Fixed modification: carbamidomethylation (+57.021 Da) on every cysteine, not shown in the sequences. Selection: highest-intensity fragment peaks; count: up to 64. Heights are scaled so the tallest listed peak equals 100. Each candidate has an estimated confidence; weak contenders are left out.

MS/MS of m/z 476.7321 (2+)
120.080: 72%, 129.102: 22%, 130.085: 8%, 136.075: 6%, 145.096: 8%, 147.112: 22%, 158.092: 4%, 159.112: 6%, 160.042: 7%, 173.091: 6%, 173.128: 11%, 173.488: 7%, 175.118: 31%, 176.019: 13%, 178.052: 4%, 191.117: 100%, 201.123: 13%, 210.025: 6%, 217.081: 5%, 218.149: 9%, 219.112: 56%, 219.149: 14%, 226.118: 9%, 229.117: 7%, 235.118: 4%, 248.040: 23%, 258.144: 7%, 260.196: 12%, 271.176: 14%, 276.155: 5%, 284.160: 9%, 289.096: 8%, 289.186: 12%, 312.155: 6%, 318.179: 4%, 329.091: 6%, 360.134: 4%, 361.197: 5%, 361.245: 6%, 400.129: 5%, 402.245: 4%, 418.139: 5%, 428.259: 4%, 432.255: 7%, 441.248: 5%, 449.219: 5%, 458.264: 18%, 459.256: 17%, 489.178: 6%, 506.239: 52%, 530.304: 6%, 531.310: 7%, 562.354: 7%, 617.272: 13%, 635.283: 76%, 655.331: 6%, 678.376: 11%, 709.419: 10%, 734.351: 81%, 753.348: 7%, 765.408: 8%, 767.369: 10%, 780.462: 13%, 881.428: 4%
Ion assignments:
- Imm-F, 120.080
- y1-H2O+, 129.102
- y1-NH3+, 130.085
- y1+, 147.112
- a2+, 191.117
- y2-NH3+, 201.123
- y2+, 218.149
- b2+, 219.112
- int VE, 229.117
- y3-H2O+, 271.176
- int GCA, 289.096
- y3+, 289.186
- b3+, 318.179
- int GCAA, 360.134
- int EGCA, 418.139
- y4+, 449.219
- y5+, 506.239
- y6-H2O+, 617.272
- y6+, 635.283
- y7+, 734.351
- y8+, 881.428
Putative peptide: AFVEGCAAK (almost certain, 99%)
Mods: only the fixed ones
Molecular formula: C41H65N11O13S
Mass error: +1.3 ppm
Explained intensity: 61%
Bonds covered: 8 of 8
Protein match: Neutrophil cytosol factor 2 (Ncf2, O70145)
Organism: Mus musculus
Measured neutral mass: 951.450 Da

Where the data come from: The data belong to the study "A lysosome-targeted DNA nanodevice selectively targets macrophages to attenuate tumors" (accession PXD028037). The sample comes from Mus musculus. The proteins underwent trypsin digestion. Acquisition: HCD on Orbitrap Fusion Lumos.